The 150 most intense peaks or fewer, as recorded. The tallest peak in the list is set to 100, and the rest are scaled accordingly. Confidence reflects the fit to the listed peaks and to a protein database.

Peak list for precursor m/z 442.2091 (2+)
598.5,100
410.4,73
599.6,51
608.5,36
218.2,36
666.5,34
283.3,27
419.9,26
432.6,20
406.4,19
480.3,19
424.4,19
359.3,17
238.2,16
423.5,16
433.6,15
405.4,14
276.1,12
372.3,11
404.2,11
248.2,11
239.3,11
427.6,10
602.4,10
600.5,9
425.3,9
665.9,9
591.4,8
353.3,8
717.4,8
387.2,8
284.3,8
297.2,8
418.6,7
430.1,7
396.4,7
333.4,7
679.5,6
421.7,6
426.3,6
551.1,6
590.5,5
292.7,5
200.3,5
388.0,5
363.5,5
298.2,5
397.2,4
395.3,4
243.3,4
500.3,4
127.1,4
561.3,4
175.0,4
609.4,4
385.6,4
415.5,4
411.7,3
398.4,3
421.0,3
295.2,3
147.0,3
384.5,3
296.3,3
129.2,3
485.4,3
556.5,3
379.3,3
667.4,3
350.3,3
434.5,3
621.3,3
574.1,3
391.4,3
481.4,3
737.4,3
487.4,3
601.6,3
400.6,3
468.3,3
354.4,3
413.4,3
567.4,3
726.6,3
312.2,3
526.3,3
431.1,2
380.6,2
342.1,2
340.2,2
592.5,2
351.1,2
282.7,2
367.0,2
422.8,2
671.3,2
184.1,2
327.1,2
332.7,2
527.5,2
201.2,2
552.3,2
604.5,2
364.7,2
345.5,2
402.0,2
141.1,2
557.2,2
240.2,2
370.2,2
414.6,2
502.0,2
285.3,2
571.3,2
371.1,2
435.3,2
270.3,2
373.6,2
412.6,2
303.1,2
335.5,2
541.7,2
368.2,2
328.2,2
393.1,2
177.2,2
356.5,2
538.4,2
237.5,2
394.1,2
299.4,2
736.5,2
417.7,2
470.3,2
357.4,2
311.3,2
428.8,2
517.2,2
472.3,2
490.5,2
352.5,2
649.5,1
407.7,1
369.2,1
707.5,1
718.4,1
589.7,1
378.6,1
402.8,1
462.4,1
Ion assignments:
- y2, 218.2
- a2, 248.2
- b2, 276.1
- y3, 333.4
- b3-NH3, 387.2
- b3, 404.2
- y4, 480.3
- y4 13C, 481.4
- y5-NH3, 591.4
- y5-NH3 13C, 592.5
- y5, 608.5
- y5 13C, 609.4
- b5, 666.5
- b5 13C, 667.4
- b6, 737.4
First choice: (cam)-M(ox)AQFDAK (high, 90%)
Modified residues: carbamidomethylation on the N-terminus and oxidation on M1 | Precursor mass error: +14.8 ppm | Intensity explained: 19% | Bonds covered: 5 of 6 | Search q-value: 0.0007 | From protein: Elongation factor 1-gamma (Eef1g, Q9D8N0) | Residues: 213-219 | Protein's organism: Mus musculus | Precursor neutral mass: 882.404 Da

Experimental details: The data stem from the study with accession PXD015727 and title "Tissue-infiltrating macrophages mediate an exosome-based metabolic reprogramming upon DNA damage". The origin of the sample is Mus musculus. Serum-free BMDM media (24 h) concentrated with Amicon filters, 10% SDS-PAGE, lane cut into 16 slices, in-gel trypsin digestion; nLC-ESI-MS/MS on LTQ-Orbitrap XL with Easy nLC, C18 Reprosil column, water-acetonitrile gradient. The sample: run type: fraction series; material: bone marrow-derived macrophage conditioned medium; medium: serum-free medium; time: 24 hours culture; extract: SDS-PAGE gel slices, in-gel trypsin digest. The sample was digested using trypsin. Fragment tolerance: 0.5 m/z.